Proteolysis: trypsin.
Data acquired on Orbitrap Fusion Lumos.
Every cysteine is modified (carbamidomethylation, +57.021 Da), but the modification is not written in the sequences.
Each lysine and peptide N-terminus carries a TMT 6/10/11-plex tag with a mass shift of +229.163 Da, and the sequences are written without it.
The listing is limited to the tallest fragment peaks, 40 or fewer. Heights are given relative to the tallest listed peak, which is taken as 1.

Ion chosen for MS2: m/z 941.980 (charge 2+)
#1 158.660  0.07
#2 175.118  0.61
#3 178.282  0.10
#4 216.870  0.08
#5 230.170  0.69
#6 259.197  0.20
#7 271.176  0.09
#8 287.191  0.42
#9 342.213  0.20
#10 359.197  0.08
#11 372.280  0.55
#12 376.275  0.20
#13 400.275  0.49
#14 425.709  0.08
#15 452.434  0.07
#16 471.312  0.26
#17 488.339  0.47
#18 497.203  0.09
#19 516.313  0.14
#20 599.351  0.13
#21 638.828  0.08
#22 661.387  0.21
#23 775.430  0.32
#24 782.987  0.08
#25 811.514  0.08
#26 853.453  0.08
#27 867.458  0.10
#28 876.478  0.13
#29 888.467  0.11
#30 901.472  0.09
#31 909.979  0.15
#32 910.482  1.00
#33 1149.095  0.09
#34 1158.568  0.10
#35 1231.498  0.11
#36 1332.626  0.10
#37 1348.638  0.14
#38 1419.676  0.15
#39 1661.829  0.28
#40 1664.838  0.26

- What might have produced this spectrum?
  1) GIAW[Trp->Kynurenin]NTQSEM[Oxidation]DLLR - 0.90

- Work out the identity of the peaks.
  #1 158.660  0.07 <?>
#2 175.118  0.61 <y1>
#3 178.282  0.10 <?>
#4 216.870  0.08 <?>
#5 230.170  0.69 <cleaved tag>
#6 259.197  0.20 <a1>
#7 271.176  0.09 <y2-NH3>
#8 287.191  0.42 <b1>
#9 342.213  0.20 <?>
#10 359.197  0.08 <?>
#11 372.280  0.55 <a2>
#12 376.275  0.20 <?>
#13 400.275  0.49 <b2>
#14 425.709  0.08 <?>
#15 452.434  0.07 <?>
#16 471.312  0.26 <b3>
#17 488.339  0.47 <?>
#18 497.203  0.09 <?>
#19 516.313  0.14 <y4>
#20 599.351  0.13 <y5-CH4SO>
#21 638.828  0.08 <?>
#22 661.387  0.21 <b4>
#23 775.430  0.32 <b5>
#24 782.987  0.08 <?>
#25 811.514  0.08 <?>
#26 853.453  0.08 <?>
#27 867.458  0.10 <?>
#28 876.478  0.13 <b6>
#29 888.467  0.11 <?>
#30 901.472  0.09 <?>
#31 909.979  0.15 <precursor-CH4SO++>
#32 910.482  1.00 <?>
#33 1149.095  0.09 <?>
#34 1158.568  0.10 <y10-CH4SO>
#35 1231.498  0.11 <?>
#36 1332.626  0.10 <?>
#37 1348.638  0.14 <?>
#38 1419.676  0.15 <y12-CH4SO>
#39 1661.829  0.28 <?>
#40 1664.838  0.26 <?>

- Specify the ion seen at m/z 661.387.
  m/z 661.387 is identified as b4, representing the first 4 residues (GIAW), charge 1+.